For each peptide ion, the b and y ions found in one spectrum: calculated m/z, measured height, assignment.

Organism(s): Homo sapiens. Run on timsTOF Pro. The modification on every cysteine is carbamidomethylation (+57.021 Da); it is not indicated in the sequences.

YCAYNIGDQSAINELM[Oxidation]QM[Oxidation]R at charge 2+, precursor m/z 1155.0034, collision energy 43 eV
395.138 : 100 "b3"
450.213 : 60 "y3"
558.202 : 78 "b4"
597.248 : 41 "y4"
672.245 : 69 "b5"
710.332 : 77 "y5"
785.329 : 83 "b6"
839.375 : 55 "y6"
953.418 : 79 "y7"
957.377 : 41 "b8"
1066.502 : 37 "y8"
1137.539 : 55 "y9"
1224.571 : 33 "y10"
1352.630 : 46 "y11"
1356.589 : 33 "b12"

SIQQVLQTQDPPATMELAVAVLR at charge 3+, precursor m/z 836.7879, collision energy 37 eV
329.182 : 29 "b3"
387.271 : 36 "y3"
435.774 : 33 "y8++"
457.241 : 38 "b4"
458.309 : 92 "y4"
551.818 : 52 "y10++"
556.309 : 31 "b5"
557.377 : 10 "y5"
628.414 : 100 "y6"
635.863 : 54 "y12++"
669.393 : 51 "b6"
684.389 : 67 "y13++"
741.498 : 33 "y7"
797.452 : 51 "b7"
870.541 : 33 "y8"
920.485 : 31 "y17++"
1001.581 : 12 "y9"
1102.629 : 12 "y10"
1141.585 : 23 "b10"
1173.666 : 19 "y11"
1270.719 : 37 "y12"
1367.771 : 13 "y13"
1482.798 : 32 "y14"

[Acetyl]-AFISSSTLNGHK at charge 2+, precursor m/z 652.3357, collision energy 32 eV
261.123 : 31 "b2"
374.207 : 31 "b3"
455.236 : 27 "y4"
461.239 : 19 "b4"
568.320 : 20 "y5"
635.304 : 43 "b6"
843.432 : 100 "y8"
930.464 : 41 "y9"
1043.548 : 61 "y10"

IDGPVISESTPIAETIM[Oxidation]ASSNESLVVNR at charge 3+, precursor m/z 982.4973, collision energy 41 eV
595.345 : 28 "b6"
600.383 : 55 "y5"
661.822 : 17 "y12++"
811.420 : 100 "b8"
973.996 : 67 "y18++"
999.499 : 74 "b10"

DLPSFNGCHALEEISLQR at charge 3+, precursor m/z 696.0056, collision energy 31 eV
413.203 : 59 "b4"
550.235 : 72 "b10++"
674.314 : 47 "b6"
874.463 : 59 "y7"
956.449 : 100 "b17++"
987.547 : 43 "y8"
1099.463 : 53 "b10"

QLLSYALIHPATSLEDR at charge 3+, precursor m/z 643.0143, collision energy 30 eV
242.150 : 71 "b2"
513.254 : 84 "y9++"
619.305 : 100 "y5"
626.338 : 39 "y11++"
661.857 : 49 "y12++"
720.352 : 34 "y6"
743.388 : 64 "y13++"
786.904 : 49 "y14++"
791.389 : 29 "y7"
843.446 : 62 "y15++"
888.442 : 51 "y8"
1025.501 : 24 "y9"
1251.669 : 40 "y11"

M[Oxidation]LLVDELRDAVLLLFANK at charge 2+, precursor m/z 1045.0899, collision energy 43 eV
374.211 : 100 "b3"
592.345 : 48 "y5"
705.429 : 38 "y6"
818.513 : 33 "y7"
988.619 : 82 "y9"

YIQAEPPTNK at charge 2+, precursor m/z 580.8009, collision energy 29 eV
277.155 : 20 "b2"
362.203 : 49 "y3"
405.213 : 43 "b3"
459.256 : 38 "y4"
476.250 : 18 "b4"
556.309 : 100 "y5"
605.293 : 26 "b5"
685.352 : 43 "y6"
756.389 : 31 "y7"
884.447 : 41 "y8"
997.531 : 14 "y9"

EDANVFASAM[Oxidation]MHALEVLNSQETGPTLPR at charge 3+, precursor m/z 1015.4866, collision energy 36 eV
272.172 : 45 "y2"
385.256 : 26 "y3"
529.225 : 85 "b5"
583.356 : 65 "y5"
640.378 : 67 "y6"
676.294 : 58 "b6"
741.425 : 58 "y7"
747.331 : 45 "b7"
817.353 : 55 "b15++"
827.444 : 49 "y15++"
866.887 : 83 "b16++"
870.468 : 42 "y8"
923.429 : 62 "b17++"
980.451 : 36 "b18++"
998.527 : 29 "y9"
1085.559 : 29 "y10"
1087.996 : 100 "b20++"
1149.564 : 67 "y21++"
1152.517 : 71 "b21++"
1185.083 : 37 "y22++"
1199.601 : 45 "y11"
1203.041 : 61 "b22++"
1387.144 : 49 "b26++"

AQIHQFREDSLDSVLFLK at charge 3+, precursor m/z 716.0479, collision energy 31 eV
260.197 : 86 "y2"
407.265 : 77 "y3"
441.241 : 54 "b7++"
450.246 : 75 "b4"
520.349 : 22 "y4"
563.275 : 57 "b9++"
606.791 : 51 "b10++"
720.847 : 17 "b12++"
764.363 : 72 "b13++"
784.920 : 100 "y13++"
813.897 : 46 "b14++"
821.477 : 29 "y7"
848.949 : 96 "y14++"
870.439 : 42 "b15++"
917.478 : 44 "y15++"
943.973 : 62 "b16++"
974.020 : 37 "y16++"

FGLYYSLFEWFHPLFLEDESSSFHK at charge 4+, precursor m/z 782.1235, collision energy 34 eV
318.181 : 64 "b3"
411.193 : 100 "y7++"
481.245 : 49 "b4"
518.272 : 41 "y4"
605.304 : 23 "y5"
692.336 : 7 "y6"
731.340 : 38 "b6"
821.379 : 66 "y7"
910.436 : 41 "y15++"
1003.476 : 33 "y16++"
1031.019 : 46 "b16++"
1065.448 : 38 "y9"
1095.540 : 38 "b17++"
1120.535 : 33 "b9"
1141.531 : 89 "y18++"
1241.589 : 54 "y20++"
1325.601 : 34 "y11"

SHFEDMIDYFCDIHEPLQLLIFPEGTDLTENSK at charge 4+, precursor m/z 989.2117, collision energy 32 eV
477.230 : 81 "y4"
595.780 : 53 "y11++"
669.315 : 92 "y12++"
691.362 : 62 "y6"
782.399 : 66 "y14++"
806.389 : 86 "y7"
907.437 : 64 "y8"
975.388 : 63 "b8"
1093.501 : 57 "y10"
1138.451 : 100 "b9"
1139.483 : 73 "b18++"
1190.554 : 65 "y11"
1196.025 : 69 "b19++"
1309.109 : 41 "b21++"
1337.622 : 67 "y12"
1382.643 : 98 "b22++"

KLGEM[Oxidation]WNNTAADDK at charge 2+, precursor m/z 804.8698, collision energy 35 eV
377.167 : 36 "y3"
519.241 : 100 "y5"
620.289 : 16 "y6"
761.365 : 33 "b6"
848.374 : 15 "y8"
1367.553 : 58 "y12"
1480.637 : 40 "y13"